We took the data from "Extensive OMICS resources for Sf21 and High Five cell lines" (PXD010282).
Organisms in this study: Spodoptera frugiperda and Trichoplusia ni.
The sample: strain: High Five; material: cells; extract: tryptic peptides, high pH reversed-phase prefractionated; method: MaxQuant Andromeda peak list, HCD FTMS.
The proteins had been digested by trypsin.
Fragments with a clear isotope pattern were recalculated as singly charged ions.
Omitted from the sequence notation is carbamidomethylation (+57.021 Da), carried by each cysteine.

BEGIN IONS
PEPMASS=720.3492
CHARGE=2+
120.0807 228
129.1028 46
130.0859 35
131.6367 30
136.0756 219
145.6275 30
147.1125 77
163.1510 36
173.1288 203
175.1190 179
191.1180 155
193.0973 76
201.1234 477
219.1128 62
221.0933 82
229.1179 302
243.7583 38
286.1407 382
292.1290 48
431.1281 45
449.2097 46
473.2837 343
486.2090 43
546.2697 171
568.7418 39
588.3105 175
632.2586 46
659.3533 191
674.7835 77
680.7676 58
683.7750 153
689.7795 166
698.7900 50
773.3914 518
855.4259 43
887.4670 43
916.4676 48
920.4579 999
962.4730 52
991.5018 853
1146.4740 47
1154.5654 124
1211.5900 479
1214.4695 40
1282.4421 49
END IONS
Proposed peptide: DLGYAFNADGQLR
Posterior probability: 99%
Other contenders: none found
PTMs: none; Chemical formula: C63H94N18O21; Calculated monoisotopic mass: 1438.6841 Da; Precursor error: -0.2 ppm; Explained intensity: 78%; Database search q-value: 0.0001; Observed mass: 1438.684 Da; Residues whose order the peaks leave open: D1-L2, G10-L12
Marked peaks:
- 920.4579: y8
- 991.5018: y9
- 773.3914: y7
- 1211.5900: y11
- 201.1234: a2
- 286.1407: b3
- 473.2837: y4
- 229.1179: b2
- 120.0807: F immonium
- 136.0756: Y immonium
- 659.3533: y6
- 175.1190: y1
- 588.3105: y5
- 191.1180: int(AF-CO)
- 1154.5654: y10
- 221.0933: int(GY)
- 193.0973: int(GY-CO)
- 219.1128: int(AF)
- 292.1290: int(GYA)
- 449.2097: b4